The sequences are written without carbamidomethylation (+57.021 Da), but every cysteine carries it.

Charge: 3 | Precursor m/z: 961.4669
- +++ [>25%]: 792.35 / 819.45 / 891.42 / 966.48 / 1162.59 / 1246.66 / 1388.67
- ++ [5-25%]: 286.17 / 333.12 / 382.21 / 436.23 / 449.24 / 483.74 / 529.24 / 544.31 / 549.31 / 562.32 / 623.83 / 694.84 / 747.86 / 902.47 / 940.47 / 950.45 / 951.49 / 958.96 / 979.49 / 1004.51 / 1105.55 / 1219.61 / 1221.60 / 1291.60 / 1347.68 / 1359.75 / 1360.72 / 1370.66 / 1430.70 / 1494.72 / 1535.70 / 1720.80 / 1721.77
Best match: ANLHIGNVM(+15.99)PVGQM(+15.99)PEGTIVCNLEEK
Confidence in the match: 0.99
Formula: C121H200N34O41S3
Calculated monoisotopic mass: 2881.3772 Da
Precursor error: +0.6 ppm
Matched intensity: 71%
Bonds covered: 14 of 25
Species: Nasonia vitripennis
Residues the ladder does not order: A1-H4, G6-V8, P10-V11, C21-K26
Fragment matches:
- int(GQM(+15.99)), 333.12
- int(PVGQ), 382.21
- b4, 436.23
- b9(2+), 483.74
- int(PVGQM(+15.99)), 529.24
- b5, 549.31
- y12(2+), 694.84
- b14(2+), 747.86
- y6, 792.35
- b8, 819.45
- y7, 891.42
- y17-17(2+), 950.45
- y17(2+), 958.96
- b9, 966.48
- y8, 1004.51
- y9, 1105.55
- b11, 1162.59
- b12, 1219.61
- y11, 1291.60
- b13, 1347.68
- y12-18, 1370.66
- y12, 1388.67
- b14, 1494.72
- y13, 1535.70
- b16, 1720.80

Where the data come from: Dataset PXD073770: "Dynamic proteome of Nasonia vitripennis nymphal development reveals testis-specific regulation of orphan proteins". Sampled organism(s): Nasonia vitripennis. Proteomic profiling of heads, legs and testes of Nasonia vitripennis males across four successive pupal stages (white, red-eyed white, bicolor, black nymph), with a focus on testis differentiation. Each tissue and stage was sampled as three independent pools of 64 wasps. Digest: trypsin. Data acquired on Q Exactive HF.